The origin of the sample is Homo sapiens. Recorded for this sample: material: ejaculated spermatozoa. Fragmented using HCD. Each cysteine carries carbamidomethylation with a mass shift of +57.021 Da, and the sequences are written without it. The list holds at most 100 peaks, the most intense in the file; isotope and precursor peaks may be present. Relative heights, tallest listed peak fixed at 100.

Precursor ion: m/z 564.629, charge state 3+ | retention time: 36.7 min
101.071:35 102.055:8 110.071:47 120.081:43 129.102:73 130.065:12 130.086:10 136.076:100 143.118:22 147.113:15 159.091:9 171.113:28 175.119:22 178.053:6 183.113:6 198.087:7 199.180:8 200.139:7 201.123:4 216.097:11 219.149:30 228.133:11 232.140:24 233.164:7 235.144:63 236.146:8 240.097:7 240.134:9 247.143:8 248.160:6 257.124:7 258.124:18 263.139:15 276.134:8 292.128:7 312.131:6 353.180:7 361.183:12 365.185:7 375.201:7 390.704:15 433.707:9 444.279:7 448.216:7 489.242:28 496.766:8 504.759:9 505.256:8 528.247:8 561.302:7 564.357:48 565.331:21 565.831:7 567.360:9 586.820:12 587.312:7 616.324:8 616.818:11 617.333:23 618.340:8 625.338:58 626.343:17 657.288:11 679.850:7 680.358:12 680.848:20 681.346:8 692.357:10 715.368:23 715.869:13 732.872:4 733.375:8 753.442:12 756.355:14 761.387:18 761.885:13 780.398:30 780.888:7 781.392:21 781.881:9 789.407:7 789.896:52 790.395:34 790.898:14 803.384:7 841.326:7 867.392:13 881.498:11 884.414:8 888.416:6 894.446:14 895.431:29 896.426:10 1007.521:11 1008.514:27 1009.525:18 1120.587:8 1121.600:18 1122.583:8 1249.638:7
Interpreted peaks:
ion	m/z
y1 +R	175.119
y2 +G	232.140
y3 +E	361.183
y4 +Q	489.242
y5 +K	617.333
y6 +Y	780.398
y6++	390.704
y7 +N[+0.9840]	895.431
y7++	448.216
y8 +L	1008.514
y8++	504.759
y9 +L	1121.600
y9++	561.302
y10 +Q	1249.638
y10++	625.338
y12++ +SQ	732.872
y13++ +G	761.387
y14++ +G	789.896
b2 +LG	171.113
b3 +G	228.133
y10-H2O++	616.324
y10-NH3++	616.818
y11-H2O++	680.358
y11-NH3++	680.848
y14-H2O++	780.888
y14-NH3++	781.392
a2	143.118
a3	200.139
int SQ-H2O	198.087
int SQ	216.097
int QQ	257.124
Imm-Q	101.071
Imm-E	102.055
Imm-Y	136.076
y8++ M+1	505.256
y5 M+1	618.340
y11-NH3++ M+1	681.346
y13++ M+1	761.885
y14++ M+1	790.395
y14++ M+2	790.898
y7 M+1	896.426
y8 M+1	1009.525
Ranking:
#1 LGGSQQLLN[+0.9840]YKQEGR (0.99)
Calculated monoisotopic mass: 1690.8638 Da; Share of listed intensity explained: 50%; Bonds covered: 13 of 14; Taxon: Homo sapiens; Measured neutral mass: 1690.865 Da; Order not fixed by the main ion series: S4-Q5